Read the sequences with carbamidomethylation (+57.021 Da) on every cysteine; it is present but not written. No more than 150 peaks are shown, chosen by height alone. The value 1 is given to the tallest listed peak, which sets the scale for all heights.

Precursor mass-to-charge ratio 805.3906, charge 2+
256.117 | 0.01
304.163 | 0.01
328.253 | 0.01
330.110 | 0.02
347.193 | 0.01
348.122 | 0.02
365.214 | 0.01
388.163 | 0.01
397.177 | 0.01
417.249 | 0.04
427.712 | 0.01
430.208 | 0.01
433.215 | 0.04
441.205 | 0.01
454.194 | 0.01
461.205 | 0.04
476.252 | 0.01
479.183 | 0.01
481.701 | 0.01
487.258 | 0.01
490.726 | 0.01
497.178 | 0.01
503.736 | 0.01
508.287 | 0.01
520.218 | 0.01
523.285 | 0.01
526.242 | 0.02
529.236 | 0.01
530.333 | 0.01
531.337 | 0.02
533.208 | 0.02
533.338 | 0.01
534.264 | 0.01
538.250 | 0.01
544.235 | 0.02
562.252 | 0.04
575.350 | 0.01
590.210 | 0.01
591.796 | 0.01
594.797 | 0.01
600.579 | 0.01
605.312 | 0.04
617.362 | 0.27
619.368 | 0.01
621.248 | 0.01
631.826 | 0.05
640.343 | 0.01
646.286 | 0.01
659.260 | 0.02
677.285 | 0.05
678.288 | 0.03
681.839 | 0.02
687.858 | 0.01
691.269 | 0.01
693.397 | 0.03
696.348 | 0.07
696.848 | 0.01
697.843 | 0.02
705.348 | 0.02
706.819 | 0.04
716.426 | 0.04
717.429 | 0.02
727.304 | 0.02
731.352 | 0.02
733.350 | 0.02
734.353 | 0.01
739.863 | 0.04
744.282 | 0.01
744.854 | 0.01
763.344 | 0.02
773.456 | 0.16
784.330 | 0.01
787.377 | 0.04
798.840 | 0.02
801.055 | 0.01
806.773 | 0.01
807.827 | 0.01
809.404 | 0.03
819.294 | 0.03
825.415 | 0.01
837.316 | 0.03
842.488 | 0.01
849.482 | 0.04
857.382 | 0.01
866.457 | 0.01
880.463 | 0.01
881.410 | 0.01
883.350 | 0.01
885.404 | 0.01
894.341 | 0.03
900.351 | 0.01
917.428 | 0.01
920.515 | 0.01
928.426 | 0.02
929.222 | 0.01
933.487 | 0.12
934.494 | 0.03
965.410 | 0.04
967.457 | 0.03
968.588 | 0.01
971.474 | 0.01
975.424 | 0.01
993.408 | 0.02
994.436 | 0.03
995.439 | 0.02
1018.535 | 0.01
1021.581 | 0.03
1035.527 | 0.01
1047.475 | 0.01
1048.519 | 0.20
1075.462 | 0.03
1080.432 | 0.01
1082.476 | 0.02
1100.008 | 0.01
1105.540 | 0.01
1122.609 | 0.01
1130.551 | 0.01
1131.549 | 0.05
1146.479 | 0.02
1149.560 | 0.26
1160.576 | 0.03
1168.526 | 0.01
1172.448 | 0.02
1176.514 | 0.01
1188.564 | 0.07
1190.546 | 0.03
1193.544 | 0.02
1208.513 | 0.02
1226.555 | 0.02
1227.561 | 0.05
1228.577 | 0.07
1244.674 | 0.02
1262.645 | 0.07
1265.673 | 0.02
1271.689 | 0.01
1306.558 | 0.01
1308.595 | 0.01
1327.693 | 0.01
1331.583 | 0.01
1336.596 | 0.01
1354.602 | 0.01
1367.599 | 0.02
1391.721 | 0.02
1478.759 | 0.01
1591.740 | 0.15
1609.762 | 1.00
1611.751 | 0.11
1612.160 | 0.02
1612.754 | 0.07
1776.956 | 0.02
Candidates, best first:
- MSELTDCGVSLLER (secure, 99%)
PTMs: only the fixed ones
Formula: C65H112N18O25S2
Monoisotopic mass: 1608.7487 Da
Explained intensity: 58%
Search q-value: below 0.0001
Neutral mass: 1608.767 Da
Residues whose order the peaks leave open: E13-R14
Fragment ions: 304.163 y2, 417.249 y3, 530.333 y4, 617.362 y5, 716.426 y6, 773.456 y7, 933.487 y8, 1048.519 y9, 1149.560 y10, 1262.645 y11, 631.826 y11^2, 696.348 y12^2, 739.863 y13^2, 348.122 b3, 461.205 b4, 562.252 b5, 677.285 b6, 837.316 b7, 894.341 b8, 993.408 b9, 1080.432 b10, 1131.549 y10-H2O, 731.352 y13-NH3^2, 330.110 b3-H2O, 819.294 b7-H2O, 433.215 a4, 534.264 a5, 965.410 a9, 1609.762 precursor, 678.288 b6+i, 696.848 y12^2+i, 717.429 y6+i, 934.494 y8+i

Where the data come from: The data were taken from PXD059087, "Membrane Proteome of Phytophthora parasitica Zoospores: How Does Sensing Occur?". The origin of the sample is Phytophthora nicotianae. Experimental condition: material: zoospore flagella membrane fraction; time: zoospore stage; medium: V8 liquid medium, then 2% water agar for 7 days, zoospores released in water; extract: membrane-enriched (Mem-PER), SDS-PAGE gel band in-gel tryptic digest. Protein digestion was performed with trypsin. Data acquired on timsTOF Pro.